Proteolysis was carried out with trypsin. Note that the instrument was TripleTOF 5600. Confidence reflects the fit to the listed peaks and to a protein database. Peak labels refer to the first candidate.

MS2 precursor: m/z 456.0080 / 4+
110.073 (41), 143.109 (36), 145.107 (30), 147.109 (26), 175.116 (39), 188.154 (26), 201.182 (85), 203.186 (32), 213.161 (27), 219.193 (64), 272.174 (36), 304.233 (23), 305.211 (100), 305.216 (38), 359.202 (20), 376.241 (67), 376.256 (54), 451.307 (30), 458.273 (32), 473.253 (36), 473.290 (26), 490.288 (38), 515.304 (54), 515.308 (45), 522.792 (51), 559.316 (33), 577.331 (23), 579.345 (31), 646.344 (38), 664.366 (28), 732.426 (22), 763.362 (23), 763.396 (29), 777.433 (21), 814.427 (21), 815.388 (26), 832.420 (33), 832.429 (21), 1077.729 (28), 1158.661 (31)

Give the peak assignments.
- y1+ +R, 175.116
- y2+ +P, 272.174
- y4+ +SR, 515.304
- y7+ +TTD, 832.429
- y8++ +L, 473.253
- y9++ +V, 522.792
- y10++ +L, 579.345
- b1+ +[iTRAQ8plex]-A, 376.256
- b2+ +N, 490.288
- b3+ +S, 577.331
- b4+ +S, 664.366
- b5+ +L, 777.433
- y7-H2O+, 814.427
- y7-NH3+, 815.388
- b3-H2O+, 559.316
- b4-H2O+, 646.344
- intact tag, 305.211

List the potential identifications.
  [iTRAQ8plex]-ANSSLVLTTDSRPR - 90%

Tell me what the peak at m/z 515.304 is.
You are looking at y4+ at m/z 515.304, which corresponds to the last 4 residues (SRPR), charge 1+.

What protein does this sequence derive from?
RNA helicase (Ahy_A02g005841, A0A445E8L3), residues 21 to 34; the same sequence is also encoded elsewhere (other genes: 3).